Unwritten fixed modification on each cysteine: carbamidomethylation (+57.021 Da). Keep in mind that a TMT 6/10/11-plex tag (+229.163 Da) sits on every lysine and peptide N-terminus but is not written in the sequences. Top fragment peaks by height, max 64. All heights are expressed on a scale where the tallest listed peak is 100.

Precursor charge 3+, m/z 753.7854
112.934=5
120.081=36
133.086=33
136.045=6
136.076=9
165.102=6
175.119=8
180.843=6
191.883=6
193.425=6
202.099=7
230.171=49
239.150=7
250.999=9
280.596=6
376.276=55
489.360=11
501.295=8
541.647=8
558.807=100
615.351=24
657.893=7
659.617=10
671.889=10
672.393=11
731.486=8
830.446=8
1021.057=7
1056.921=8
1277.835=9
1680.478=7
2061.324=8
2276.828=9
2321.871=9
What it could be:
- NNGKEDLIWEILK (confidence 99%)
Modifications: only the fixed ones
Monoisotopic mass: 2258.3243 Da
Protein: Serotransferrin (Tf, Q921I1)
Species: Mus musculus
Precursor neutral mass: 2258.334 Da
Stretches of unproven order: N1-E5, E10-I11
Matched peaks: 376.28 [y1]; 489.36 [y2]; 731.49 [y4]; 501.30 [b5++]; 558.81 [b6++]; 615.35 [b7++]; 671.89 [b8++]; 230.17 [intact tag]; 672.39 [b8++ iso1]

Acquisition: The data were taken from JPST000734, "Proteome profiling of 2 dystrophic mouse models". The sample is from Mus musculus. Sample conditions: strain: C57BL/6 background; material: tibialis anterior muscle; health: mixed: healthy and Duchenne muscular dystrophy models; time: 80 weeks of age; multiplexed genotypes: wild type, mdx, mdx52 (3 mice each); fraction: IEF fraction 65. For digestion, trypsin was used. Fragment spectra were generated by HCD and measured on Q Exactive.